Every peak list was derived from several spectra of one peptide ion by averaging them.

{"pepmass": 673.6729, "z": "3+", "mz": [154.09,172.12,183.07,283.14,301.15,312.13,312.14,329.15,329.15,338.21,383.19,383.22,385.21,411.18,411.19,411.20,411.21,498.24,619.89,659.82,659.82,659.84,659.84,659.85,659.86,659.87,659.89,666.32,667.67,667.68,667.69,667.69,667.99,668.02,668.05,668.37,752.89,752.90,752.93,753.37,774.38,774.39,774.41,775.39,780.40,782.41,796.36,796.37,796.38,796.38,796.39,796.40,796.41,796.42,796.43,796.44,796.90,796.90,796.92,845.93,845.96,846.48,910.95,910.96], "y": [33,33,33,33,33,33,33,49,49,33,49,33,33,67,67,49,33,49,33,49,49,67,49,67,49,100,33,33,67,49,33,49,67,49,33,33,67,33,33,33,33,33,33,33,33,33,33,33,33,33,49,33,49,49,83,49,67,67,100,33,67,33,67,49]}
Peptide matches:
- QAEVSSVPAYGRPQYGGPR (strong, 90%)
Molecular formula: C88H135N27O28; Calculated monoisotopic mass: 2017.9970 Da; Bonds covered: 5 of 18
Fragment assignments: 411.19: b4-NH3, 659.84: y12^2, 667.67: p-H2O^3, 667.99: p-NH3^3, 752.89: y14^2, 329.15: b3, 183.07: b2-NH3, 301.15: a3, 312.13: b3-NH3, 774.39: y7, 775.39: y7 iso1, 780.40: b8-H2O, 796.40: y15^2

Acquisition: organism=Zea mays. Fragmentation = CID.